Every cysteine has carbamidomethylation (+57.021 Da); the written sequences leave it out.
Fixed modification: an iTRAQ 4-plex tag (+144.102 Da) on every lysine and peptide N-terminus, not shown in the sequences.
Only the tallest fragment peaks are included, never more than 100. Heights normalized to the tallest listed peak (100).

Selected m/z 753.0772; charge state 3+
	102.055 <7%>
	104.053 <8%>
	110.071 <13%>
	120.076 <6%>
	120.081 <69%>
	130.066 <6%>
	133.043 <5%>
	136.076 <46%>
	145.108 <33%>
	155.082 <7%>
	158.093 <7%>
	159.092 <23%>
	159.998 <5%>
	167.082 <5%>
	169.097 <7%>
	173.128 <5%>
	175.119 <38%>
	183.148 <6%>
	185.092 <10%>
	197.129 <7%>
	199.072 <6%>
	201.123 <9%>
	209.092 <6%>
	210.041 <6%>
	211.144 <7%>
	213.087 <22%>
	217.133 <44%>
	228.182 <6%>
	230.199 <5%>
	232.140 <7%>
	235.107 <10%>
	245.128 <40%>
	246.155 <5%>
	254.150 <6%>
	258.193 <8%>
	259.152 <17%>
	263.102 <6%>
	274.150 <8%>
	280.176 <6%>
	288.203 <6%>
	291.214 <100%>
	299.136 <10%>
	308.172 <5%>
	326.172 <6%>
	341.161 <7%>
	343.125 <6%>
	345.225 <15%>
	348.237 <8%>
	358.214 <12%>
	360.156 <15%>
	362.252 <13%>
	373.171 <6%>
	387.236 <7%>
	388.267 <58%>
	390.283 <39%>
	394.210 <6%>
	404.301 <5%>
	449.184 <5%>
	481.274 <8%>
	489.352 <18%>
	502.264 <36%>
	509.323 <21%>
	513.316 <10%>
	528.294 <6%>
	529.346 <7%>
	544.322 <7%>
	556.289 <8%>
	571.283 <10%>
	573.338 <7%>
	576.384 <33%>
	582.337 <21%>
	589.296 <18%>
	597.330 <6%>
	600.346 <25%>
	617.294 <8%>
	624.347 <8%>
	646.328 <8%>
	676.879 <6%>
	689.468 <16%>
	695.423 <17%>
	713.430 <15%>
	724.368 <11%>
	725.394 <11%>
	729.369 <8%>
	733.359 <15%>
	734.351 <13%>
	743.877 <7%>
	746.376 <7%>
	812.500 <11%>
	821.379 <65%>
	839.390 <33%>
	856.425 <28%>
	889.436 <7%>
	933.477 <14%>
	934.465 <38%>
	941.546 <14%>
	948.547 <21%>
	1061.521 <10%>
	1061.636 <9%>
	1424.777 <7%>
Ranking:
1. ELN(+0.98)SYSIPFLGSDISVVK (99%)
Mods: deamidation on N3 | Chemical formula: C98[13C]6H165N21[15N]2O32 | Monoisotopic mass: 2256.2133 Da | Explained intensity: 43% | Bond coverage: 12 of 17 | Protein match: Saccharopine dehydrogenase-like oxidoreductase (Sccpdh, Q8R127) | Neutral mass: 2256.210 Da | Stretches of unproven order: Y5-S6, I7-F9, G11-D13
Assignments:
  102.06 imm. E
  120.08 imm. F
  136.08 imm. Y
  145.11 cleaved tag
  246.16 a1
  274.15 b1
  291.21 y1
  358.21 internal IPF
  373.17 internal LGSD
  387.24 b2
  390.28 y2
  489.35 y3
  502.26 b3
  571.28 b4-H2O
  576.38 y4
  589.30 b4
  617.29 internal PFLGSD
  689.47 y5
  734.35 b5-H2O
  821.38 b6-H2O
  839.39 b6
  934.47 b7-H2O
  948.55 y8
  1061.64 y9

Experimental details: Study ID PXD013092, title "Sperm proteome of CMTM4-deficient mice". Species of origin: Mus musculus. Sample conditions: material: sperm; itraq mix: Cmtm4 knockout and wild type. enzyme=trypsin. The mass spectrometer used for acquisition was Q Exactive.